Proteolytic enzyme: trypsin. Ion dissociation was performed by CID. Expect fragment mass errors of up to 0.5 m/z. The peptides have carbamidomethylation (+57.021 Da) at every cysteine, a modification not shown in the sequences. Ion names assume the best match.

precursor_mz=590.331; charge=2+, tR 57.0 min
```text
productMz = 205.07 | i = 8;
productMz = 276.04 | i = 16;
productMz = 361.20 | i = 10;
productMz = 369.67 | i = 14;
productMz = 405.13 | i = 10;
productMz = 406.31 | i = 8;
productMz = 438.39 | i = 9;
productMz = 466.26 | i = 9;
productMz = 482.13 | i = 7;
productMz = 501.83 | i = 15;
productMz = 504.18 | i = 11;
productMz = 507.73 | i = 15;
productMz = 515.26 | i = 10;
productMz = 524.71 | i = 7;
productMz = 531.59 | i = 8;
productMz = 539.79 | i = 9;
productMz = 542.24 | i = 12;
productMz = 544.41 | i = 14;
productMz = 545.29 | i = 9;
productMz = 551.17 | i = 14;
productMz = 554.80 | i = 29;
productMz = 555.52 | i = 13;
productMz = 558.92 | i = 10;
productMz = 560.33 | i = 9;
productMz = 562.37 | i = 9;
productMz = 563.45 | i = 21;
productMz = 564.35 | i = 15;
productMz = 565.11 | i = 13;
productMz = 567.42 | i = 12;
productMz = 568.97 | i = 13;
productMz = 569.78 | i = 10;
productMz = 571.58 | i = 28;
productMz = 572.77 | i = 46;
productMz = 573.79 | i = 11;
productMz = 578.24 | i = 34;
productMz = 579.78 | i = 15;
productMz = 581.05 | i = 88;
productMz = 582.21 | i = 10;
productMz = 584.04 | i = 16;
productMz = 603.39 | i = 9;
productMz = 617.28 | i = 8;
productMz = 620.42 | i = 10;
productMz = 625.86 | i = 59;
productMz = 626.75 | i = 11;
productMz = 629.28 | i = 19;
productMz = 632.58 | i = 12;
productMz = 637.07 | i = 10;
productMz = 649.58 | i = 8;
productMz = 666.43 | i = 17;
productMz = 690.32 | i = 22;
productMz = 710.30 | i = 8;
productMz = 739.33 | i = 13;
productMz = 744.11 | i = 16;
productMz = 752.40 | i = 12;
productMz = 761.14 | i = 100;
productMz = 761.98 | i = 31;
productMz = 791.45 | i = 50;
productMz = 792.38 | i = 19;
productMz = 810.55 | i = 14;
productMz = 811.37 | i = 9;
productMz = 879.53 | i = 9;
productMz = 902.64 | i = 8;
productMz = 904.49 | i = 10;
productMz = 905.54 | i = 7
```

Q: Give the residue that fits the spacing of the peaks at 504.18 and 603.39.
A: Observed difference: 99.21. Matching residue: valine (V). Residue mass: 99.07.

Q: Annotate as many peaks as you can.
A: y3 405.13, y4 504.18, y5 603.39, y6 690.32, y7 791.45, y8 904.49, b2 205.07, b3 276.04, a4 361.20, parent-H2O^2 581.05, y7 M+1 792.38, y8 M+1 905.54

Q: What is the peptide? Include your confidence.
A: FGAITSVVVMR (almost certain, 99%)

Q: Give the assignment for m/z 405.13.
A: Peak at m/z 405.13, assigned y3: the last 3 residues (VMR), charge 1+.

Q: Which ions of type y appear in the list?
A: y3, y4, y5, y6, y7 and y8.

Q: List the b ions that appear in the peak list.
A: b2 and b3.